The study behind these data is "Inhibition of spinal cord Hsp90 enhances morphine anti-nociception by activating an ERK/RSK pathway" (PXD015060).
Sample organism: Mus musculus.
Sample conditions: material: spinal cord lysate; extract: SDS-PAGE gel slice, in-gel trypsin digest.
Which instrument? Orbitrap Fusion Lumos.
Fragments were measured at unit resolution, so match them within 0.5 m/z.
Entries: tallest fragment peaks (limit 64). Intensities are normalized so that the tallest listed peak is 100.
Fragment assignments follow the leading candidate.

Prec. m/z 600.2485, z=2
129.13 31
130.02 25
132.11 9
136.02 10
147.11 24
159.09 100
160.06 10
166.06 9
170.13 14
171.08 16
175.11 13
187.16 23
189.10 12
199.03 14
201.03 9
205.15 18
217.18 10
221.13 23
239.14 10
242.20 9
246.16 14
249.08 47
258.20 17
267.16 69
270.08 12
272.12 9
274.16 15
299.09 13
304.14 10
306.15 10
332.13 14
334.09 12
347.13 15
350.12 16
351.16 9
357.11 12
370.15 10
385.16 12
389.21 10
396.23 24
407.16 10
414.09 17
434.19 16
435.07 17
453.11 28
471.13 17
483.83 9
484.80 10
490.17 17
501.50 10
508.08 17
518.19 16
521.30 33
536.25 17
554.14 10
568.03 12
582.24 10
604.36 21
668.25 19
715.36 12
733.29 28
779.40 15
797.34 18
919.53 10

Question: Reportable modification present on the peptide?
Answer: Yes. Present: oxidation on M5.

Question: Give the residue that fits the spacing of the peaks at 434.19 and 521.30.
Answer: Measured gap 87.11 versus residue mass 87.03: a match to serine (S).

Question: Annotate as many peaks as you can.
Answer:
| m/z | ion |
|---|---|
| 147.11 | y1 +K |
| 347.13 | y3 +AE |
| 434.19 | y4 +S |
| 521.30 | y5 +S |
| 668.25 | y6 +M(ox) |
| 797.34 | y7 +E |
| 217.18 | b2 +ES |
| 129.13 | y1-H2O |
| 199.03 | b2-H2O |
| 385.16 | b3-H2O |
| 189.10 | a2 |
| 159.09 | imm. W |

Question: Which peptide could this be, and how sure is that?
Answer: ESWEM(ox)SSAEK
Chance of being right: 0.99

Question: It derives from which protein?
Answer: Peptidyl-prolyl cis-trans isomerase FKBP4 (Fkbp4, P30416), residues 257 to 266.

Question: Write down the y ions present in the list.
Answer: y1, y3, y4, y5, y6 and y7.